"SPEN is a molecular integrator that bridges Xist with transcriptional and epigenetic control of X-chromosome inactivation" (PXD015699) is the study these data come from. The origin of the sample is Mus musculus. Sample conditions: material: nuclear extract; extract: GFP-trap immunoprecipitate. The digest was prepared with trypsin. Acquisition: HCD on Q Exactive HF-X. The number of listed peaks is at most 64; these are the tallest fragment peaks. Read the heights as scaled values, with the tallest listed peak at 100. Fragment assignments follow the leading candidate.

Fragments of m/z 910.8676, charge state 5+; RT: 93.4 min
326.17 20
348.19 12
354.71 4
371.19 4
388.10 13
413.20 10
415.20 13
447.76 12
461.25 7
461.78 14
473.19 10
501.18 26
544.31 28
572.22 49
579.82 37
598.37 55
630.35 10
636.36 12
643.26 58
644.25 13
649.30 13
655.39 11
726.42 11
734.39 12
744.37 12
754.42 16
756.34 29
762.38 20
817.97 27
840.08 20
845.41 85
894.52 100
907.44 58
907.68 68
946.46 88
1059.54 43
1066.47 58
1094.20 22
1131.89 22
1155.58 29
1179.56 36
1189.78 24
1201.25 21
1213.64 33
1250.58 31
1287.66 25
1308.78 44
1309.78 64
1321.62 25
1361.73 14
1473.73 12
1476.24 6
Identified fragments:
b3: 371.19
y8(2+): 447.76
b9(2+): 544.31
b10(2+): 579.82
y5: 598.37
b11(2+): 636.36
y6: 726.42
b6: 754.42
y8: 894.52
y11: 1213.64
b22-H2O(2+): 1287.66
Candidate: LQEIRNPVHAIGLLIREMDYETEVEMEKGFDPAQPLNVR (prob. 60%)
Measured neutral mass: 4549.302 Da
Another precursor seems to contribute: SFIWDLITPTADGQTR/2 at m/z 910.96, with b3 348.19, y4 461.25, b5 649.30, b6 762.38, y8 845.41, y9 946.46, y10 1059.54, y13 1473.73